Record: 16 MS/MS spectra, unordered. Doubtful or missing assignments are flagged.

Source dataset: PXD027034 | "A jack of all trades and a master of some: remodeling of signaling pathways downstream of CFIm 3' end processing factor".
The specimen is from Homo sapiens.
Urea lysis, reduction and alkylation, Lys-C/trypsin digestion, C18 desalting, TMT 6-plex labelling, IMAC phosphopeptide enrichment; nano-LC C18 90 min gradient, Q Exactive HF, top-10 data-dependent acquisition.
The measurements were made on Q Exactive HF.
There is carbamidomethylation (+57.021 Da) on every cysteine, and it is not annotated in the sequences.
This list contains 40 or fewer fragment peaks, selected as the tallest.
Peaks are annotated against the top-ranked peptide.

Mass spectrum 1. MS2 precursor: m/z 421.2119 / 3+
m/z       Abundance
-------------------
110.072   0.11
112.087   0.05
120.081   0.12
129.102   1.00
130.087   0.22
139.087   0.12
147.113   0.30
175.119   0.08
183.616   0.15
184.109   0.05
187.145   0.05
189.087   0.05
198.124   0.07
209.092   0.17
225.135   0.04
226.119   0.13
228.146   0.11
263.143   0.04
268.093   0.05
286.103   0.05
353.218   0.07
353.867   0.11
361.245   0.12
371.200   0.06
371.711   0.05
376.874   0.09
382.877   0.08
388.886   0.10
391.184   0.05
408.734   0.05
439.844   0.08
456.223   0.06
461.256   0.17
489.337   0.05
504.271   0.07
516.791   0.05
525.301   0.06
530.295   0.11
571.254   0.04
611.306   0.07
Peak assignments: y_1 147.11, y_3 361.25, y_4 489.34, y_1-18 129.10, y_1-17 130.09, y_6-98^2+ 353.22, y_8-98^2+ 461.26, y_9-98^2+ 525.30, b_2-18 225.14, b_2-17 226.12, imm F 120.08
Leading candidate: NKSES(ph)FKTLK (prob. 0.80); or NKS(ph)ESFKTLK (prob. 0.15)
Localization is not certain.
Observed mass: 1260.614 Da

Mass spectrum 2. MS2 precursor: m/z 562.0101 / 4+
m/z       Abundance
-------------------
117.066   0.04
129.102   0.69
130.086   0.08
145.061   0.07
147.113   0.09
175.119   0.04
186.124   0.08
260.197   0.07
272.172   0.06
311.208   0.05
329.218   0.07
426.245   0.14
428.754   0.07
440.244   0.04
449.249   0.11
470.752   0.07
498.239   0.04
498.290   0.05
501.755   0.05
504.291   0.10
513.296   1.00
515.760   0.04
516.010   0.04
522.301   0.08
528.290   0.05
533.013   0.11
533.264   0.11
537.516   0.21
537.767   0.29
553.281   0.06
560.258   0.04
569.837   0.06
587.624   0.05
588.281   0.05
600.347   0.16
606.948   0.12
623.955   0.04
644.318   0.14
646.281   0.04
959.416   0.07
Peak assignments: no ion series assigned
Leading candidate: none found
Observed mass: 2244.011 Da

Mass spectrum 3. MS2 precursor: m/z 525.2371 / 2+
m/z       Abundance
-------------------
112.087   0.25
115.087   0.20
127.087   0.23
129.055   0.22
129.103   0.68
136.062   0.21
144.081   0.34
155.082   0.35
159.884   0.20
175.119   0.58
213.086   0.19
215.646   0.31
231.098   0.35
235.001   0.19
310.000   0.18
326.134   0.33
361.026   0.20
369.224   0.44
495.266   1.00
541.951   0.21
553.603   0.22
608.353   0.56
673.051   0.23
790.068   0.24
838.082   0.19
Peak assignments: no ion series assigned
Leading candidate: none found
Observed mass: 1048.460 Da

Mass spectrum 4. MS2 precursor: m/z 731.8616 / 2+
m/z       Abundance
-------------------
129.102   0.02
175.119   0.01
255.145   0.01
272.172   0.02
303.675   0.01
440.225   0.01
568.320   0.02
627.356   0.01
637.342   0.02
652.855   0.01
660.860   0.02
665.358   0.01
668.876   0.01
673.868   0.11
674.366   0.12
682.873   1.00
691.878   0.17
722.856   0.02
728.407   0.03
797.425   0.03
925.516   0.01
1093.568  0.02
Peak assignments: no ion series assigned
Leading candidate: unidentified
Observed mass: 1461.709 Da

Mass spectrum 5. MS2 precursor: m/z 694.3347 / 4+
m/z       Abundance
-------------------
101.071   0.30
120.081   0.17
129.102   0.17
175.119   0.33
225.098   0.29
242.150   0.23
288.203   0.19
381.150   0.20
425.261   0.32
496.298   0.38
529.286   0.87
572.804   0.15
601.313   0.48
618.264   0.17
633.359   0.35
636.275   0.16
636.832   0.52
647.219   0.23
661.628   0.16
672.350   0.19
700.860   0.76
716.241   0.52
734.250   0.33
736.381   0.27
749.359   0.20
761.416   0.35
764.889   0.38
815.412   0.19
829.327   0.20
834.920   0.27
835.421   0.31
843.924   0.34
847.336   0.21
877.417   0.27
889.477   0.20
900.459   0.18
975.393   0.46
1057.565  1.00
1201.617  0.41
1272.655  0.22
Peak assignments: y_1 175.12, y_2 288.20, y_3 425.26, y_4 496.30, y_5 633.36, y_6 761.42, y_7 889.48, y_9 1057.57, y_9^2+ 529.29, y_10^2+ 572.80, y_11 1201.62, y_11^2+ 601.31, y_12 1272.66, y_12^2+ 636.83, y_13^2+ 672.35, y_14^2+ 700.86, y_15^2+ 736.38, y_16^2+ 764.89, y_17^2+ 815.41, y_18^2+ 843.92, y_19^2+ 900.46, b_2 225.10, b_6 647.22, b_7 734.25, b_8 847.34, b_9 975.39, y_18-18^2+ 834.92, b_4-98 381.15, b_7-98 636.28, b_7-18 716.24, b_8-98 749.36, b_8-18 829.33, b_9-98 877.42, LQ internal 242.15, imm Q 101.07, y_18-18^2+ isotope 835.42
Leading candidate: SHSS(ph)PASLQLGTGAGAAGSPAQQHAHLR (prob. 0.75); or SHS(ph)SPASLQLGTGAGAAGSPAQQHAHLR (prob. 0.25)
Localization is not certain.
Observed mass: 2773.310 Da

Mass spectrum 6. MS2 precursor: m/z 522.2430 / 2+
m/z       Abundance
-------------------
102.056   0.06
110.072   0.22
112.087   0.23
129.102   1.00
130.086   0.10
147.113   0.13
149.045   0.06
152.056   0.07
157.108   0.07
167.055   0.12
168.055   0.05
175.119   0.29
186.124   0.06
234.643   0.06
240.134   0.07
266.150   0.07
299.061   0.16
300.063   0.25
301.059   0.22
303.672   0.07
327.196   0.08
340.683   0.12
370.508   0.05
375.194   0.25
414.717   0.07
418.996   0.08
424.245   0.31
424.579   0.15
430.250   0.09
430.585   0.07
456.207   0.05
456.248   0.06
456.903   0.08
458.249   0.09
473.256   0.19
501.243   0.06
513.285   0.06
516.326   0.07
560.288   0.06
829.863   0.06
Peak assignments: no ion series assigned
Leading candidate: unknown
Observed mass: 1042.471 Da

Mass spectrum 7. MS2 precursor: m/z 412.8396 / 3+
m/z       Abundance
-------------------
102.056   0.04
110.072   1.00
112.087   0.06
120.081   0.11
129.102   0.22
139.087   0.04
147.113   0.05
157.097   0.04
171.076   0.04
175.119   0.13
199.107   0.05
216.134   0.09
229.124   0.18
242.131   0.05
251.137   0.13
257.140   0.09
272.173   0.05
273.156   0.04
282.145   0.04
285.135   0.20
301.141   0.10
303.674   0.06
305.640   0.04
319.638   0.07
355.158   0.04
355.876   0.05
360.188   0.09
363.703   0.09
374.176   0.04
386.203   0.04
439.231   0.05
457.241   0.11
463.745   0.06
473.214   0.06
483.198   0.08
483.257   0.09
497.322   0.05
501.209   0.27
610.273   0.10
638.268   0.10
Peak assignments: no ion series assigned
Leading candidate: unknown
Observed mass: 1235.497 Da

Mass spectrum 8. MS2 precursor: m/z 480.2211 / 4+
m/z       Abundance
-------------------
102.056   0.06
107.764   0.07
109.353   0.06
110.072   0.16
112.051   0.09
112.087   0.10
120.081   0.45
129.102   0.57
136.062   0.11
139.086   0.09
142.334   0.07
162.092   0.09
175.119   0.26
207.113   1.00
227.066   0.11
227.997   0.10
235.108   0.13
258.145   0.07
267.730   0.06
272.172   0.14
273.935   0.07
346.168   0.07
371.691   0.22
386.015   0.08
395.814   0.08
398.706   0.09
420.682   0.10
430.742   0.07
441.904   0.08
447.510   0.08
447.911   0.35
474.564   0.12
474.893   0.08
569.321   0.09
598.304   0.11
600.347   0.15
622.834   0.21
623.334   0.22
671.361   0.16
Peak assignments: no ion series assigned
Leading candidate: no peptide assigned
Observed mass: 1916.855 Da

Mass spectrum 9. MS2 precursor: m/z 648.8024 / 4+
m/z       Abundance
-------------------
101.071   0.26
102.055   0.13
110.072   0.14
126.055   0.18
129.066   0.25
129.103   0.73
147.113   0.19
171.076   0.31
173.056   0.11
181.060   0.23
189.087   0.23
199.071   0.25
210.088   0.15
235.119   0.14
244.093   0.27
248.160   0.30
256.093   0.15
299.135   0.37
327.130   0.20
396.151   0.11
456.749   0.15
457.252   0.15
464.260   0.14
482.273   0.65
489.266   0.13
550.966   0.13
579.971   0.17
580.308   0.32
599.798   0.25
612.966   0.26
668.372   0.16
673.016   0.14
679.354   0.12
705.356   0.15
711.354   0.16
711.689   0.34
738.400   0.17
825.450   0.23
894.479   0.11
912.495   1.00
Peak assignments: no ion series assigned
Leading candidate: no peptide assigned
Observed mass: 2591.180 Da

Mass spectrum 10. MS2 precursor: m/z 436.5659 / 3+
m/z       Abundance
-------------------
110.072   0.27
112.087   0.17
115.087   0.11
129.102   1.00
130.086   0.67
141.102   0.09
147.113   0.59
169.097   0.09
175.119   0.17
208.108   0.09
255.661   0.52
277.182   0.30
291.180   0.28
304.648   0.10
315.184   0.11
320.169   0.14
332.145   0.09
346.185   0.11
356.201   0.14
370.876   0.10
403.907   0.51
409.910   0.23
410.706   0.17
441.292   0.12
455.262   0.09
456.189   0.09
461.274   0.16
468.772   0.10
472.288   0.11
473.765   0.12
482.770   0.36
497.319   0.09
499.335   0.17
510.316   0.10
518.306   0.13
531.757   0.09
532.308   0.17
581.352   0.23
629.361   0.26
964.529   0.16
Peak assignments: no ion series assigned
Leading candidate: unassigned
Observed mass: 1306.676 Da

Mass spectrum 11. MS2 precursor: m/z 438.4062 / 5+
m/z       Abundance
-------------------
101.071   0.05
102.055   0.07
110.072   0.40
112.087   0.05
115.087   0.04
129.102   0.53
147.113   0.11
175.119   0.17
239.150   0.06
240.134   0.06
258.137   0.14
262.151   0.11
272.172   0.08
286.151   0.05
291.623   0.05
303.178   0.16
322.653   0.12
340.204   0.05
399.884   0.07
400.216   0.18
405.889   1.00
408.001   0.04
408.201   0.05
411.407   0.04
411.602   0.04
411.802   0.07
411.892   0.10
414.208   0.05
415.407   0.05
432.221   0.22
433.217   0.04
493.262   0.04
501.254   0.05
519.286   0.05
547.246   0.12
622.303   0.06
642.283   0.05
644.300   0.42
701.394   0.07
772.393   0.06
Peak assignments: no ion series assigned
Leading candidate: none found
Observed mass: 2186.995 Da

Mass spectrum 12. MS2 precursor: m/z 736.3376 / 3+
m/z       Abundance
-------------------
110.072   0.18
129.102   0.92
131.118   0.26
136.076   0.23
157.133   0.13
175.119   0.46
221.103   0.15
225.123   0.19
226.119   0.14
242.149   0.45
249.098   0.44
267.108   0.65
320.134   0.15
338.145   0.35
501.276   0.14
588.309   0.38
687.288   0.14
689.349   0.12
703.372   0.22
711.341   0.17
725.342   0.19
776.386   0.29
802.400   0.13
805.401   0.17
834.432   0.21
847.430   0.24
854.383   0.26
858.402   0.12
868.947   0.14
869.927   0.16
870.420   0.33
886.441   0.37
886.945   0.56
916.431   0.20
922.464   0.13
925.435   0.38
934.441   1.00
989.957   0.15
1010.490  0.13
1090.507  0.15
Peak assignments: y_1 175.12, y_15^2+ 854.38, b_2 242.15, y_5-98 501.28, y_6-98 588.31, y_7-98 689.35, y_8-98 776.39, y_9-98 847.43, y_10-98 1010.49, y_15-98^2+ 805.40, y_16-98^2+ 869.93, y_17-98^2+ 934.44, b_2-17 225.12, imm Y 136.08
Leading candidate: LQEESLRQDYASTSAS(ph)VSR (prob. 0.70); or LQEESLRQDYASTSASVS(ph)R (prob. 0.20); or LQEESLRQDYASTS(ph)ASVSR (prob. 0.10)
Localization is not certain.
Observed mass: 2205.991 Da

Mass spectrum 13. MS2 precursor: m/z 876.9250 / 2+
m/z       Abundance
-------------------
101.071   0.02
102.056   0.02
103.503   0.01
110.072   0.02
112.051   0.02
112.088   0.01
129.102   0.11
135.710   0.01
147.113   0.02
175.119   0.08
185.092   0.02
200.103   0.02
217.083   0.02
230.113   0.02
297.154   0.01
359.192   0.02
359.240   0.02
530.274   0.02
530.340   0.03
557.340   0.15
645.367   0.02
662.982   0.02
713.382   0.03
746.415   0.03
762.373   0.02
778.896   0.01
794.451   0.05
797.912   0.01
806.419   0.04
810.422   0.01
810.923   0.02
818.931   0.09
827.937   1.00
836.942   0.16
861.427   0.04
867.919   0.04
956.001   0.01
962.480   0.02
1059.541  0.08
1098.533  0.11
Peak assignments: no ion series assigned
Leading candidate: no reliable match
Observed mass: 1751.835 Da

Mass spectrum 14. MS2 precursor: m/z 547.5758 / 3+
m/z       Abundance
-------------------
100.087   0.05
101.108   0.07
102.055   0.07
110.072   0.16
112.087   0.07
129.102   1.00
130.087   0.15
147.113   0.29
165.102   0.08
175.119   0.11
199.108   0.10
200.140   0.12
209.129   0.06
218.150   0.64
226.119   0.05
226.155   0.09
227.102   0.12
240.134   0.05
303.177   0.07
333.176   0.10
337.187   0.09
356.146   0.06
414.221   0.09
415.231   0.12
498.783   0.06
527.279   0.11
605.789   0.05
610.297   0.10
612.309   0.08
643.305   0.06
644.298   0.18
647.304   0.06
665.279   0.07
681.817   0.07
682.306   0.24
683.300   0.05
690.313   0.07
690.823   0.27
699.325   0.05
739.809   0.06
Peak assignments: no ion series assigned
Leading candidate: unassigned
Observed mass: 1639.706 Da

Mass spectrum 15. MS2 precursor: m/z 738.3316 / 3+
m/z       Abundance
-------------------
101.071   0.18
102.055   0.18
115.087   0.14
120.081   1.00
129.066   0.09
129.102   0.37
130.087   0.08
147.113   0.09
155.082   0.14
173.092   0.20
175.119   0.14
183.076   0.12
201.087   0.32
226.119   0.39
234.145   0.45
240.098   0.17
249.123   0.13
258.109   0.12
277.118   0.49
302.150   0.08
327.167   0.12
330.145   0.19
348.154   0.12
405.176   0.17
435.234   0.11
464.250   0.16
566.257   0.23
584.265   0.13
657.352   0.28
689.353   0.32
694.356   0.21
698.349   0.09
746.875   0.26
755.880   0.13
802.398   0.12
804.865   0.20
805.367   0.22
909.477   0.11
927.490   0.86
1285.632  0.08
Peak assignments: no ion series assigned
Leading candidate: unidentified
Observed mass: 2211.973 Da

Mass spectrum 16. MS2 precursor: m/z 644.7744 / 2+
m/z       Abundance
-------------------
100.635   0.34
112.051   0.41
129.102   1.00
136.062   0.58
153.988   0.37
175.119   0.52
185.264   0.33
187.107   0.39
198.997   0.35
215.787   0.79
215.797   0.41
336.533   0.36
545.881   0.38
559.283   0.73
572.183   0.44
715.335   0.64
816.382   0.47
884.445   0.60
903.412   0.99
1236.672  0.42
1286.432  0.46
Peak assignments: no ion series assigned
Leading candidate: unassigned
Observed mass: 1287.534 Da